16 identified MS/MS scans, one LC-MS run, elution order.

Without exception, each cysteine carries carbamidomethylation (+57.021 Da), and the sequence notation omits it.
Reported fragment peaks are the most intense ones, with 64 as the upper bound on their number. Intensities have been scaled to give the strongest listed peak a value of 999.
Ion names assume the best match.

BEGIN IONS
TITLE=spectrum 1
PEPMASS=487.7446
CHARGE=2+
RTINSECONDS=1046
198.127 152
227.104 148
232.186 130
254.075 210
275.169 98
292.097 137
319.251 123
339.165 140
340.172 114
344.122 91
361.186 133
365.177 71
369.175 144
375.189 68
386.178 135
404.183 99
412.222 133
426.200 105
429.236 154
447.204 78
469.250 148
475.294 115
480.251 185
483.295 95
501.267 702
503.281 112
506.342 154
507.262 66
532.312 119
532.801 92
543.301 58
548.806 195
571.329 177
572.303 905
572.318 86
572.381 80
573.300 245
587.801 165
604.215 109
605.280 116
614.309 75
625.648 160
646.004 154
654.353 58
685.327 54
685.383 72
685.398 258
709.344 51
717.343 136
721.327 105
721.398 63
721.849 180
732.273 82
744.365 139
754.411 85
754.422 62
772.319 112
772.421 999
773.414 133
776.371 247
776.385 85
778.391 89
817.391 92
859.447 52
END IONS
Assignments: y2 at 275.169 | y4 at 501.267 | y5 at 572.303 | y6 at 685.383 | y7 at 772.421 | y8 at 859.447 | y7-H2O at 754.411 | int(APEQ) at 426.200
Putative peptide: DSSLAPEQK
Conf.: 99%
PTMs: none | Calculated mass: 973.4716 Da | Error: +3.1 ppm | Precursor neutral mass: 973.475 Da

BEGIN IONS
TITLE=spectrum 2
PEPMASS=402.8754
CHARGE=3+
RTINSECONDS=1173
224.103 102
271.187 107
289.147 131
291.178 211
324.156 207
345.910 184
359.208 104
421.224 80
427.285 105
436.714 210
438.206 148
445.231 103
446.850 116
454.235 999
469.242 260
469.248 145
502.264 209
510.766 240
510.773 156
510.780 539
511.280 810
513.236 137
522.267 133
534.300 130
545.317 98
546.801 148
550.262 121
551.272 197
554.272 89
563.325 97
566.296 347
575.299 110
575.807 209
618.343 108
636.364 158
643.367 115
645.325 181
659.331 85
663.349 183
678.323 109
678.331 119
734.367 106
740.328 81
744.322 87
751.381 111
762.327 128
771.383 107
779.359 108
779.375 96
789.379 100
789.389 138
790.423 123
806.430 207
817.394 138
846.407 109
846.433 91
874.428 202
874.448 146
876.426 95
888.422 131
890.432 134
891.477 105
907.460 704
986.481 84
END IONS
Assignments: y6 at 806.430 | y7 at 907.460 | y7²⁺ at 454.235 | y8²⁺ at 510.780 | y9²⁺ at 575.299 | y4-H2O at 469.242 | y6-NH3 at 789.389 | y7-NH3 at 890.432 | y7-H2O²⁺ at 445.231 | y8-NH3²⁺ at 502.264 | y9-H2O²⁺ at 566.296 | int(TYRE) at 550.262
Putative peptide: GEITYREPNK
Conf.: 90%
PTMs: none | Calculated mass: 1205.6041 Da | Error: +0.3 ppm | Precursor neutral mass: 1205.604 Da

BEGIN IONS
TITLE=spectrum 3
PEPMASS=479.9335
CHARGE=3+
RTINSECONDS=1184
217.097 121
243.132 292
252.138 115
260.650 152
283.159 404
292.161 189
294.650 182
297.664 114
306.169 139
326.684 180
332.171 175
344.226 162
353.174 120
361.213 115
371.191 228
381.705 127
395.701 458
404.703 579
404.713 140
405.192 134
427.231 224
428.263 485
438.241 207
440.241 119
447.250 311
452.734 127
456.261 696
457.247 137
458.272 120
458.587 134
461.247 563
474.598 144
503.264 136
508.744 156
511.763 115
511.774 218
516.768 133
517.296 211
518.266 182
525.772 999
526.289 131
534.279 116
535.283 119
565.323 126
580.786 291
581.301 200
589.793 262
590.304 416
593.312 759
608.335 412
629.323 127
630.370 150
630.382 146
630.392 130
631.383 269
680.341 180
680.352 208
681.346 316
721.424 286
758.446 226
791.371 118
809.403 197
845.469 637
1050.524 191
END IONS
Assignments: y4 at 517.296 | y5 at 630.382 | y6 at 758.446 | y7 at 845.469 | b4 at 456.261 | b5 at 593.312 | b6 at 680.352 | b7²⁺ at 404.703 | b8²⁺ at 461.247 | b9 at 1050.524 | b9²⁺ at 525.772 | b10²⁺ at 589.793 | b4-H2O at 438.241 | b7-NH3 at 791.371 | b7-H2O²⁺ at 395.701 | b8-NH3²⁺ at 452.734 | b9-H2O²⁺ at 516.768 | b10-H2O²⁺ at 580.786 | a4 at 428.263 | int(IE) at 243.132 | int(QIE) at 371.191
Putative peptide: AREVHSQIEQIK
Conf.: 99%
PTMs: none | Calculated mass: 1436.7736 Da | Error: +3.5 ppm | Precursor neutral mass: 1436.779 Da

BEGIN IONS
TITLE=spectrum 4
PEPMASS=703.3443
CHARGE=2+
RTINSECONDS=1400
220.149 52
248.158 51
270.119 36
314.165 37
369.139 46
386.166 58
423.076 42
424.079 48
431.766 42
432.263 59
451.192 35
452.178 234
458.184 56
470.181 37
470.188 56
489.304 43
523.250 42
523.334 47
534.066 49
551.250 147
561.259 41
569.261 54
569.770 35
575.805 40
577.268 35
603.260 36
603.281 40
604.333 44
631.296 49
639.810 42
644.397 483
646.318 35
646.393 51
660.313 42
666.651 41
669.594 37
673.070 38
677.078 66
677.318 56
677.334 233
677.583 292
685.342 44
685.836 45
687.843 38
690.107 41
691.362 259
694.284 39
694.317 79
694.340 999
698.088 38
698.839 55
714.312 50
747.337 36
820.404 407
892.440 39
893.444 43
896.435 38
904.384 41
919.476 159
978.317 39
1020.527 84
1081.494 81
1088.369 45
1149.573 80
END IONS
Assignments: y2 at 248.158 | y4 at 489.304 | y5 at 604.333 | y6 at 691.362 | y7 at 820.404 | y8 at 919.476 | y9 at 1020.527 | y10 at 1149.573 | b3 at 386.166 | b3-NH3 at 369.139 | b4-NH3 at 470.188 | b5-NH3 at 569.261 | precursor-H2O²⁺ at 694.340
Putative peptide: QQETVESDIQTK
Conf.: 99%
PTMs: none | Calculated mass: 1404.6733 Da | Error: +0.6 ppm | Precursor neutral mass: 1404.674 Da

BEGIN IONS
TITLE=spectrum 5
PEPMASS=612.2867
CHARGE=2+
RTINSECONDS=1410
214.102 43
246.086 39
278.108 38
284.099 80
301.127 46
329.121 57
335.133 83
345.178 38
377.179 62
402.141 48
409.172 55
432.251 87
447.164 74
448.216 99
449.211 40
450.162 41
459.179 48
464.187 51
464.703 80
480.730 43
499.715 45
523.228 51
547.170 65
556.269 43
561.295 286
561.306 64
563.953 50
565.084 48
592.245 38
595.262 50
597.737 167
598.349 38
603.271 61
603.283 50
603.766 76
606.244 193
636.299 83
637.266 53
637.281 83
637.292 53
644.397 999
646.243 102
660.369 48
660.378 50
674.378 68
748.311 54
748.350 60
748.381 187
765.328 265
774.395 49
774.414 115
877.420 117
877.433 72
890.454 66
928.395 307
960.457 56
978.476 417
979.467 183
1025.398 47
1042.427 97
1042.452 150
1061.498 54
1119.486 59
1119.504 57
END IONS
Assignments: y3 at 377.179 | y4 at 448.216 | y5 at 561.295 | y6 at 660.369 | y7 at 774.414 | b3 at 335.133 | b4 at 450.162 | b6-NH3 at 646.243 | precursor-H2O²⁺ at 603.283
Putative peptide: YGNDNVIASDR
Conf.: 99%
PTMs: none | Calculated mass: 1222.5578 Da | Error: +0.8 ppm | Precursor neutral mass: 1222.559 Da

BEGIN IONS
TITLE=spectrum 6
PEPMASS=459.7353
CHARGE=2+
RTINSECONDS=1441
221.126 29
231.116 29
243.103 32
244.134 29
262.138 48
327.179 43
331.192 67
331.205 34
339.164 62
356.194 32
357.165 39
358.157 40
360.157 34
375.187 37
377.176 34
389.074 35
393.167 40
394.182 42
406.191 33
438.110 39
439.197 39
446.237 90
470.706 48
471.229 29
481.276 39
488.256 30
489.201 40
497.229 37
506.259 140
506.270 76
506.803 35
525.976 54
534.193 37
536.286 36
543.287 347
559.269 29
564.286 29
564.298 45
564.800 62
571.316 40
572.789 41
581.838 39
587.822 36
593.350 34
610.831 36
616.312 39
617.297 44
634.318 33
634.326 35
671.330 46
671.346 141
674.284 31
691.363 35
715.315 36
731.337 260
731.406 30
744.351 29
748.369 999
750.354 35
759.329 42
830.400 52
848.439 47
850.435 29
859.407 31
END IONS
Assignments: y2 at 262.138 | y4 at 506.259 | y5 at 634.326 | y6 at 748.369 | y2-H2O at 244.134 | y4-H2O at 488.256 | y5-H2O at 616.312 | y5-NH3 at 617.297 | y6-NH3 at 731.337 | y7-NH3 at 830.400 | int(NQL) at 356.194 | int(LMD) at 360.157
Putative peptide: AVNQLMDK
Conf.: 95%
PTMs: none | Calculated mass: 917.4641 Da | Error: -8.7 ppm | Precursor neutral mass: 917.456 Da

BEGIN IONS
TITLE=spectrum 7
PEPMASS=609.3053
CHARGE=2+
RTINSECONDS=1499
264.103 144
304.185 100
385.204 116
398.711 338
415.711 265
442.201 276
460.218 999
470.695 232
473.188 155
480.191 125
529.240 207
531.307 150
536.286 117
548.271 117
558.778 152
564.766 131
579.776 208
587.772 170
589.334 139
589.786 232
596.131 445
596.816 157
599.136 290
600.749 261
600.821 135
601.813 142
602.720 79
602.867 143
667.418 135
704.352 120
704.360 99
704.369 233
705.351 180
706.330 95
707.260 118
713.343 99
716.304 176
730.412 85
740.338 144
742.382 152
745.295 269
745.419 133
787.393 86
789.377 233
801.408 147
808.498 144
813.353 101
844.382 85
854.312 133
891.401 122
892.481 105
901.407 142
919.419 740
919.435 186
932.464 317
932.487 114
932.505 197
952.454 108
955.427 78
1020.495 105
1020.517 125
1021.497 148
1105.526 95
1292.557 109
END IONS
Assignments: y5 at 589.334 | y6 at 704.360 | y8 at 932.464 | y10²⁺ at 558.778 | b7 at 716.304
Putative peptide: TPSDLDSNQLK
Conf.: 90%
PTMs: none | Calculated mass: 1216.5935 Da | Error: +2.1 ppm | Precursor neutral mass: 1216.596 Da

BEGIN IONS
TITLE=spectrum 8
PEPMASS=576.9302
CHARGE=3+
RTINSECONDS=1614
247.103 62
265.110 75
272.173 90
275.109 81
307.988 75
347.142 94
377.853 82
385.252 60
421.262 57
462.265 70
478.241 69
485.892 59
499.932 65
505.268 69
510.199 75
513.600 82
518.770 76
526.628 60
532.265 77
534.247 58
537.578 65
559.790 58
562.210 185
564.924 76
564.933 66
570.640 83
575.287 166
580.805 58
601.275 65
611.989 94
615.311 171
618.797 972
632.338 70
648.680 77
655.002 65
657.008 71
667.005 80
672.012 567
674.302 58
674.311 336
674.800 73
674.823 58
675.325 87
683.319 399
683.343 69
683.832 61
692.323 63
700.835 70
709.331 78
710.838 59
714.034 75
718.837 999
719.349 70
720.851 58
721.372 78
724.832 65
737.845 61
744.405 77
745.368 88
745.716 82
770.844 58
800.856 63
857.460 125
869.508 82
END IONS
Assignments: y2 at 272.173 | y3 at 385.252 | y5 at 615.311 | y7 at 857.460 | y9²⁺ at 575.287 | y10²⁺ at 618.797 | y11²⁺ at 683.319 | y12²⁺ at 718.837 | y11-H2O²⁺ at 674.311 | y11-NH3²⁺ at 674.800 | b5-H2O at 562.210
Putative peptide: EYAESYENKDDIPR
Conf.: 99%
PTMs: none | Calculated mass: 1727.7639 Da | Error: +2.8 ppm | Precursor neutral mass: 1727.769 Da

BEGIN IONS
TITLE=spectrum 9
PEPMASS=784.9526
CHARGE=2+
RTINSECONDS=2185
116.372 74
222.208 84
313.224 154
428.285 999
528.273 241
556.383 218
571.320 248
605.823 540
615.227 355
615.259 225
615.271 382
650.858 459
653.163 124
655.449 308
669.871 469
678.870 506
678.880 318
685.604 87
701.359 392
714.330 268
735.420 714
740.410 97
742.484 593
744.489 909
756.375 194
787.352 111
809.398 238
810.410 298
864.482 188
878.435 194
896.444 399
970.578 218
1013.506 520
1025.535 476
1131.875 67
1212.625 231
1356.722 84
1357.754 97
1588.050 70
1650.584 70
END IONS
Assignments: y4 at 428.285 | y5 at 556.383 | y6 at 655.449 | y7 at 742.484 | y9 at 970.578 | y13 at 1356.722 | y13²⁺ at 678.870 | y14²⁺ at 735.420 | b7 at 714.330 | b10 at 1013.506 | b11²⁺ at 571.320 | y3-H2O at 313.224 | y13-H2O²⁺ at 669.871 | b8-H2O at 809.398 | b9-H2O at 896.444
Putative peptide: VLGAEEDISVKPIAK
Conf.: 99%
PTMs: none | Calculated mass: 1567.8821 Da | Error: +5.4 ppm | Precursor neutral mass: 1567.891 Da

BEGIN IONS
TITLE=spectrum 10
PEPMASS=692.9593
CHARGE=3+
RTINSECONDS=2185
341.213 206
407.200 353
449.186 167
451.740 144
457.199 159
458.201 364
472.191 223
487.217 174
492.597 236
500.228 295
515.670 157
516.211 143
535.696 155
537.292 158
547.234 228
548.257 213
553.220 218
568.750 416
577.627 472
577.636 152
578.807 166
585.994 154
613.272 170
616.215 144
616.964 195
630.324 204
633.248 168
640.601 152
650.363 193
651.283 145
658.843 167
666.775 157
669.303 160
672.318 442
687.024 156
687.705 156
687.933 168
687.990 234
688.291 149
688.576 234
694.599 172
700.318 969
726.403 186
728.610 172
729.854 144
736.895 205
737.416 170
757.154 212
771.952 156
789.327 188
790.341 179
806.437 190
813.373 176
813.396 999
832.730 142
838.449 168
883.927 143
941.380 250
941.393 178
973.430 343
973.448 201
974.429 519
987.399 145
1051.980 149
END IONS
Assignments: y5 at 613.272 | y6 at 700.318 | y7 at 813.396 | y7²⁺ at 407.200 | y8 at 973.430 | y8²⁺ at 487.217 | y9²⁺ at 568.750 | y12²⁺ at 789.327 | b4 at 500.228 | b7 at 941.380
Putative peptide: NNDRDYYYCISDYSTK
Conf.: 90%
PTMs: only the fixed ones | Calculated mass: 2075.8531 Da | Error: +1.4 ppm | Precursor neutral mass: 2075.856 Da

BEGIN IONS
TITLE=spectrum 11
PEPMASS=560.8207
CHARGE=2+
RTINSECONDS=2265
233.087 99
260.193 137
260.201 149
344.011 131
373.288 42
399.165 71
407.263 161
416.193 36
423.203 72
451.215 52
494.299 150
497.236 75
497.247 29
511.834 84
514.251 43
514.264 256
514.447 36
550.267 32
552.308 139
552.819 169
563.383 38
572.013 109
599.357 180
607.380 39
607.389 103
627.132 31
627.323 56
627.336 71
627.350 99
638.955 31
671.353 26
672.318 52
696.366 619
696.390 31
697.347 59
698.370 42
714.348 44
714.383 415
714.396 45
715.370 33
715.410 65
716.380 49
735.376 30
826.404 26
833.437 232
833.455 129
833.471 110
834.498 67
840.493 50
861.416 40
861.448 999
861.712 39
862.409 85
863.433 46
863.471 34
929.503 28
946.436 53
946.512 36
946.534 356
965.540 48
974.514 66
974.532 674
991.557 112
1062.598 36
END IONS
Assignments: y2 at 260.193 | y3 at 407.263 | y4 at 494.299 | y5 at 607.380 | b4 at 514.264 | b5 at 627.350 | b6 at 714.383 | b7 at 861.448 | b8 at 974.532 | y8-H2O at 946.534 | b4-NH3 at 497.236 | b6-H2O at 696.366 | b6-NH3 at 697.347 | a7 at 833.455 | precursor-NH3²⁺ at 552.308
Putative peptide: REEVISFIK
Conf.: 95%
PTMs: none | Calculated mass: 1119.6288 Da | Error: -1.7 ppm | Precursor neutral mass: 1119.627 Da

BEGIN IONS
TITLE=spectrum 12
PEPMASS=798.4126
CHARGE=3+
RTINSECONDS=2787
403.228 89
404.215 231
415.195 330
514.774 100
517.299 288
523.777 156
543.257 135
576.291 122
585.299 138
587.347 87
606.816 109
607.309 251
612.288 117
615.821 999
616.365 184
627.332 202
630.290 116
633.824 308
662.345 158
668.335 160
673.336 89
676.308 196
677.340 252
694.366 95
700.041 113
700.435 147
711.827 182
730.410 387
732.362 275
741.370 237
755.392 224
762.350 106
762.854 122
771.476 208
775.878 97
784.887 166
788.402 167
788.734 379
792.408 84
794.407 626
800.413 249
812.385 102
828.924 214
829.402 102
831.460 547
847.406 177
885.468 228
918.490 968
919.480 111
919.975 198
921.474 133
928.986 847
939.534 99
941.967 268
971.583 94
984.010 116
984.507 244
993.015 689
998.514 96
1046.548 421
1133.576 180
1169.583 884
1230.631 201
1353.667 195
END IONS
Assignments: y4 at 403.228 | y6 at 587.347 | y7 at 700.435 | y8 at 771.476 | y10 at 971.583 | b6 at 694.366 | b12²⁺ at 676.308 | b13²⁺ at 711.827 | b14²⁺ at 762.350 | b16²⁺ at 847.406 | b5-NH3 at 576.291 | b6-NH3 at 677.340 | precursor-H2O³⁺ at 792.408 | b14²⁺ 13C at 762.854
Putative peptide: IHRGETPNAMDEATVAILAAQGK
Conf.: 90%
PTMs: none | Calculated mass: 2392.2169 Da | Error: -0.4 ppm | Precursor neutral mass: 2392.216 Da

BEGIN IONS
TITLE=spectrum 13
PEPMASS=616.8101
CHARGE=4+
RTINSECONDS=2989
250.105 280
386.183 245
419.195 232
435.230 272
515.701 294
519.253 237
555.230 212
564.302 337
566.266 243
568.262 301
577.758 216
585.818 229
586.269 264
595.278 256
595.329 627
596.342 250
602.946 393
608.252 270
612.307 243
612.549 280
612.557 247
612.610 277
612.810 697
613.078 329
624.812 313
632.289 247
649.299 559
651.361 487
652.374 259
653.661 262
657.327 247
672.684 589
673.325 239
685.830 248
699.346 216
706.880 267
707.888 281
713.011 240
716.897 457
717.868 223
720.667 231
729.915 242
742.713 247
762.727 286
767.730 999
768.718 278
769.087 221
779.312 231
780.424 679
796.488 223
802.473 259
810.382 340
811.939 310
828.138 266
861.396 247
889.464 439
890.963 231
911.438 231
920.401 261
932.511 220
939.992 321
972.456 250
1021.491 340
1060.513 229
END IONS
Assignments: y7 at 802.473 | y11²⁺ at 651.361 | y13²⁺ at 780.424 | y15²⁺ at 889.464 | y16²⁺ at 939.992 | y17³⁺ at 672.684 | y20³⁺ at 767.730 | b5 at 586.269 | y10-H2O²⁺ at 585.818 | y12-H2O²⁺ at 706.880 | b5-H2O at 568.262 | precursor-H2O⁴⁺ at 612.307 | precursor-NH3⁴⁺ at 612.557 | precursor-NH3⁴⁺ 13C at 612.810
Putative peptide: YGDLHTAFEEIKEEGKDELLK
Conf.: 90%
PTMs: none | Calculated mass: 2463.2169 Da | Error: -2.3 ppm | Precursor neutral mass: 2463.211 Da

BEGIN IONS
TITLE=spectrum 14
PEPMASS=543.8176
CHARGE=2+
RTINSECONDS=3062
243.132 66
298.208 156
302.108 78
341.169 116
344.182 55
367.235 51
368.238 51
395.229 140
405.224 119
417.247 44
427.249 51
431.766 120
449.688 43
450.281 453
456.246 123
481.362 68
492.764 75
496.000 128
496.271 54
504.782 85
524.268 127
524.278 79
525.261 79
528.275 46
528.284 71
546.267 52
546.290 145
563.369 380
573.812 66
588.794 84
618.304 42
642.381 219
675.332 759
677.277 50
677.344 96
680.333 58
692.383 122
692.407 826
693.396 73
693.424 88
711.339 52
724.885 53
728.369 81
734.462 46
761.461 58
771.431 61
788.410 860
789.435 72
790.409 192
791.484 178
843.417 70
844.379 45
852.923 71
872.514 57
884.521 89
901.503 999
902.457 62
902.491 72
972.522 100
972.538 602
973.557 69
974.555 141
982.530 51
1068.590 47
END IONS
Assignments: y3 at 450.281 | y4 at 563.369 | y5 at 692.407 | y6 at 791.484 | y7²⁺ at 431.766 | b4 at 395.229 | b5 at 524.268 | a4 at 367.235
Putative peptide: (-17.03)-QLAVEIFKR
Conf.: 95%
PTMs: cyclisation to pyroglutamate on the N-terminus | Calculated mass: 1085.6233 Da | Error: -2.5 ppm | Precursor neutral mass: 1085.621 Da

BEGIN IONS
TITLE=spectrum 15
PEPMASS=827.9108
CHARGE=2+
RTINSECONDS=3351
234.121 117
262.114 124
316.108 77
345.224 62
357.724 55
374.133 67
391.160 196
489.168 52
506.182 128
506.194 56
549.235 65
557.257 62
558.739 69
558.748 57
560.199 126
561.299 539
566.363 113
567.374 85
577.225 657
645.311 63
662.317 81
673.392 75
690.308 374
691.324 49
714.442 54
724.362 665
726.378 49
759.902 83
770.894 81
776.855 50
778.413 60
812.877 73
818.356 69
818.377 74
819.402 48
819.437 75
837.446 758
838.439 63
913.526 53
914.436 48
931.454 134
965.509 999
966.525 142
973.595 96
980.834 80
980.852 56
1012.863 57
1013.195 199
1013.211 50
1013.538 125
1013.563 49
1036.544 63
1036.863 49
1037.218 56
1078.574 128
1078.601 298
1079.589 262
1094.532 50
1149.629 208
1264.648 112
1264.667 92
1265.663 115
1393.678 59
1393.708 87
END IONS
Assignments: y3 at 345.224 | y5 at 561.299 | y6 at 724.362 | y7 at 837.446 | y8 at 965.509 | y9 at 1078.601 | y10 at 1149.629 | y11 at 1264.648 | y12 at 1393.708 | y13²⁺ at 770.894 | b2 at 262.114 | b3 at 391.160 | b4 at 506.194 | b5 at 577.225 | b6 at 690.308 | b7 at 818.377 | b8 at 931.454 | b9 at 1094.532 | y7-H2O at 819.437 | b3-NH3 at 374.133 | b4-NH3 at 489.168 | b5-NH3 at 560.199 | b8-NH3 at 914.436 | a2 at 234.121 | a5 at 549.235 | a6 at 662.317 | precursor-NH3²⁺ at 819.402
Putative peptide: NFEDAIQLYSEAVR
Conf.: 99%
PTMs: none | Calculated mass: 1653.7999 Da | Error: +4.3 ppm | Precursor neutral mass: 1653.807 Da

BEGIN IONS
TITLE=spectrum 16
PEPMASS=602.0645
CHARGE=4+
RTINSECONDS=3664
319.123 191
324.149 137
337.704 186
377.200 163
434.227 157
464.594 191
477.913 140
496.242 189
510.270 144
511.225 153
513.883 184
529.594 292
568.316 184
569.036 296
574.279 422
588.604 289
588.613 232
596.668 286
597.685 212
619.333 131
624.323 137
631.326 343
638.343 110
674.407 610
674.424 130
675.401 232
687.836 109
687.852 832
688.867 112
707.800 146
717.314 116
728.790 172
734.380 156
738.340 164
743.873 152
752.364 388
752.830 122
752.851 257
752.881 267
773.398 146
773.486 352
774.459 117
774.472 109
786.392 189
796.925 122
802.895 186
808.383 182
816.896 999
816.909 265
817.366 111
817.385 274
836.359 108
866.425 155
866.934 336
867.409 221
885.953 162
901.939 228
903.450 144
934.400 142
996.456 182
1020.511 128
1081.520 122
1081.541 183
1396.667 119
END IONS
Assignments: y3 at 377.200 | y6 at 674.407 | y6²⁺ at 337.704 | y7 at 773.486 | b2 at 324.149 | b9²⁺ at 574.279 | b11²⁺ at 687.852 | b12²⁺ at 752.364 | b13²⁺ at 816.896 | b14²⁺ at 866.425 | b15²⁺ at 901.939 | b5-H2O at 619.333 | b12-NH3²⁺ at 743.873 | b13-NH3²⁺ at 808.383 | int(PFHE) at 511.225
Putative peptide: WHVTIPFHEINEEVALLETK
Conf.: 90%
PTMs: none | Calculated mass: 2404.2427 Da | Error: -5.7 ppm | Precursor neutral mass: 2404.229 Da

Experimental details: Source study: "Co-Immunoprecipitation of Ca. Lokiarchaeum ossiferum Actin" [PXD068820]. Material from Candidatus Lokiarchaeum ossiferum was analysed. The study asks which proteins interact with the archaeal actin homologue (Lokiactin) in the Asgard archaeon Candidatus Lokiarchaeum ossiferum, as part of work on actin-dependent protrusion dynamics and crawling motility. Formaldehyde-crosslinked enrichment cultures were lysed, and Lokiactin complexes were immunoprecipitated with an anti-Lokiactin antibody, with IgG beads as the negative control, in replicate pull-downs. Conditions of this sample: material: formaldehyde-crosslinked cell lysate; treatment: anti-Lokiactin antibody pull-down; extract: immunoprecipitation, on-bead digest. The digesting enzyme was trypsin. Data were collected on timsTOF HT.